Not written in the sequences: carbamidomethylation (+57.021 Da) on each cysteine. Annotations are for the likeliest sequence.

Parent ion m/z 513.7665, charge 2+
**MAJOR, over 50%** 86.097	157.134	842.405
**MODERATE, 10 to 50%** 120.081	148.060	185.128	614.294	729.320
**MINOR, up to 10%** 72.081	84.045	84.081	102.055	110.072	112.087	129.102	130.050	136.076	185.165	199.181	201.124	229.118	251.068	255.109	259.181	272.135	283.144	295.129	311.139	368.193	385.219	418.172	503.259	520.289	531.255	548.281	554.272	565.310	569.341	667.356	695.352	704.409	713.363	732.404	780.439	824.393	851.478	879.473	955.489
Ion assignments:
ion	m/z
y1	148.060
y2	295.129
y4	614.294
y5	729.320
y6	842.405
y7	955.489
b2	185.128
b5	569.341
b6	732.404
b7	879.473
y1-H2O	130.050
y6-H2O	824.393
a2	157.134
a6	704.409
a7	851.478
LD-CO internal	201.124
LD internal	229.118
DR internal	272.135
YF-CO internal	283.144
YF internal	311.139
LDR internal	385.219
LDRY internal	548.281
immonium E-H2O	84.045
immonium L/I	86.097
immonium E	102.055
immonium R-NH3	112.087
immonium F	120.081
immonium Y	136.076
Plausible peptides: {"ALLDRYFE": 0.99}
Modifications: none | Monoisotopic mass: 1025.5182 Da | Backbone bonds with an ion: 7 of 7 | Protein match: 5-hydroxymethyl-dUMP N-hydrolase (DNPH1, O43598) | Residues: 152-159 | Precursor neutral mass: 1025.518 Da

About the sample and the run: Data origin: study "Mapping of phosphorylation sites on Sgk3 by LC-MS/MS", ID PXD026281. The sample originates from Homo sapiens. The proteins underwent Glu-C digestion. The measurements were made on Q Exactive. The software merged each recognised isotope cluster into one peak at charge 1.